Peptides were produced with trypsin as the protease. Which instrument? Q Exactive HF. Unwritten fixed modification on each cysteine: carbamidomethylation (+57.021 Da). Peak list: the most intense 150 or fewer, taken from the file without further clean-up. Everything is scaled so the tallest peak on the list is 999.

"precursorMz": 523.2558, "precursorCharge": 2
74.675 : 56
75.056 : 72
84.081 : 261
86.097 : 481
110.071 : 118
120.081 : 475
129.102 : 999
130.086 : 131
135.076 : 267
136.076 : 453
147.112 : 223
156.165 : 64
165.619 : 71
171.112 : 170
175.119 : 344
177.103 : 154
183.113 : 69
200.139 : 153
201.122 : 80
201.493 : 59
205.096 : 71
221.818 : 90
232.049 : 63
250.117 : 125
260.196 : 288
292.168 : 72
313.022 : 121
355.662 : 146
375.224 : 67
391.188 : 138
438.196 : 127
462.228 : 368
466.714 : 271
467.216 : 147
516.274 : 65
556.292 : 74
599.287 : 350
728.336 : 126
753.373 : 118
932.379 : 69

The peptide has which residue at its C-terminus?
Arginine, i.e. R.

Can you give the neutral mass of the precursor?
1044.497 Da, obtained as 2 × (m/z − 1.00728).

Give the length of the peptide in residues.
It has 9 residues.

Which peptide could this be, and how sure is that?
IGFEHATDR
Confidence: confident, 99%
Runners-up: none in contention

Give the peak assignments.
Imm-L/I: 86.097
Imm-F: 120.081
y4: 462.228
y5: 599.287
y1: 175.119
y8(2+): 466.714
b2: 171.112
int GF-CO: 177.103
y8(2+)+i: 467.216
y6-H2O(2+): 355.662
y3: 391.188
y7(2+): 438.196
y6: 728.336
Imm-H: 110.071
int GF: 205.096

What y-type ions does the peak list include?
y1, y3, y4, y5, y6, y7 and y8.

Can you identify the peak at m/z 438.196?
m/z 438.196, ion y7(2+), the last 7 residues (FEHATDR), charge 2+.